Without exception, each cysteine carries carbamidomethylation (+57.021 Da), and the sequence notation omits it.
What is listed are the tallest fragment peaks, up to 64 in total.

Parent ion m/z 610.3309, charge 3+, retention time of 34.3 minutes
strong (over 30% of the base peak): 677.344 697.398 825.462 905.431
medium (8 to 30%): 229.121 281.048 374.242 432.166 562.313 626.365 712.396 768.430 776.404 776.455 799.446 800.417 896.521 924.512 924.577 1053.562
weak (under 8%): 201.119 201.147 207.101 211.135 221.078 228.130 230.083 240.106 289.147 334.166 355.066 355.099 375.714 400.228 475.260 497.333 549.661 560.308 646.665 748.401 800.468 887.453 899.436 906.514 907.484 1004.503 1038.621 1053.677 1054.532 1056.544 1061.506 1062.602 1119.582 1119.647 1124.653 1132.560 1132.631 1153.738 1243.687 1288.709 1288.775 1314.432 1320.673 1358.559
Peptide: RLNLEAAGVEVDSTGAVK, 99%
Mass error: +1.0 ppm; Intensity explained: 68%; Bonds covered: 10 of 17; Source protein: Glutathione reductase (COLO4_20266, A0A1R3J0S5); Residues: 301-318; Residues whose order the peaks leave open: R1-L4, S13-T14, G15-K18
What each peak is: b8 825.46; y7 677.34; b6 697.40; y9 905.43; y8 776.40; a9 896.52; y4 374.24; y6 562.31; b7 768.43; b10 1053.56; b5 626.37; b9 924.51; int(VE) 229.12; b9-H2O 906.51; y9-H2O 887.45; y11 1061.51; b4 497.33; b7-H2O++ 375.71; b9-NH3 907.48; int(LN) 228.13; int(VE-CO) 201.12; y10 1004.50; b15-NH3++ 748.40; y12 1132.56

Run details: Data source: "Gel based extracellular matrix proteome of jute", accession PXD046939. Biological source: Corchorus olitorius. Experimental condition: strain: O-4; material: seedling. Digest: trypsin. MS/MS acquired on TripleTOF 6600.